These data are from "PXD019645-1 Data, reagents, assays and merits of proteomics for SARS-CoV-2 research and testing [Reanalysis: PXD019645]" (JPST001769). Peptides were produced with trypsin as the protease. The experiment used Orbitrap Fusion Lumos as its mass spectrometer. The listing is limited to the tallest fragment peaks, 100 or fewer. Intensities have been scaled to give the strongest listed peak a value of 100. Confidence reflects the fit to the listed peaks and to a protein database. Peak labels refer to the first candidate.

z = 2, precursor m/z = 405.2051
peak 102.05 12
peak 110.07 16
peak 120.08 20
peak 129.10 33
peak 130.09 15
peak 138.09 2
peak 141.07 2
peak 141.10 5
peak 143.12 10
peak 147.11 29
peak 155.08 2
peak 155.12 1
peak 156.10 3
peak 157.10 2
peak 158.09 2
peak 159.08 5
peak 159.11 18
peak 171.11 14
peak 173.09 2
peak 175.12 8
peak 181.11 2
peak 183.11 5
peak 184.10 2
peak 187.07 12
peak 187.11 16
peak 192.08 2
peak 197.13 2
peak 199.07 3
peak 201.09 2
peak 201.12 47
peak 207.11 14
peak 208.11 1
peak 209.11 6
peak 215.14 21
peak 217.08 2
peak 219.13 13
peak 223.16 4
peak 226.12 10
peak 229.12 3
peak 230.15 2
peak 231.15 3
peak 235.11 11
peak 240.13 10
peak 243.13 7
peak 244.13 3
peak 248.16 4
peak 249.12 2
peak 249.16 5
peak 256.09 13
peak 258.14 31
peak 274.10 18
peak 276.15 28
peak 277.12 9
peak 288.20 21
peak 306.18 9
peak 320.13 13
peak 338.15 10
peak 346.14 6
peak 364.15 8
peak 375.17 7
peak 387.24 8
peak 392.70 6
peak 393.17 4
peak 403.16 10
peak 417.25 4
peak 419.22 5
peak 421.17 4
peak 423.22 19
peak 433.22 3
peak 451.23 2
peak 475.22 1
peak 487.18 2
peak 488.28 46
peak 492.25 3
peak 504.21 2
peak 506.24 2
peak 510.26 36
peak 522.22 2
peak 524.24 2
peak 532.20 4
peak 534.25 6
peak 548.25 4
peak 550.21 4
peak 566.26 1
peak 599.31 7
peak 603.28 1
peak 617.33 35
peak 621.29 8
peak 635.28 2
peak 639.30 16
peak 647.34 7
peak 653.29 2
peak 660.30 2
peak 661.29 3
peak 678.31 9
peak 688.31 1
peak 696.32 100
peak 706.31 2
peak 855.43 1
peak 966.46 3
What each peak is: 147.11: y1 +K | 276.15: y2 +E | 423.22: y3 +F | 510.26: y4 +S | 639.30: y5 +E | 696.32: y6 +G | 171.11: b2 +LG | 534.25: b5 +ESF | 129.10: y1-H2O | 130.09: y1-NH3 | 258.14: y2-H2O | 492.25: y4-H2O | 621.29: y5-H2O | 678.31: y6-H2O | 143.12: a2 | 256.09: internal GES-H2O | 274.10: internal GES | 346.14: internal ESF-H2O | 364.15: internal ESF | 421.17: internal GESF | 102.05: imm E | 120.08: imm F
Candidates:
1. LGESFEK (prob. 0.99)
Modified residues: none
Elemental formula: C36H56N8O13
Mass error: -1.3 ppm
Share of listed intensity explained: 46%
Backbone bonds with an ion: 6 of 6
Residues the ladder does not order: none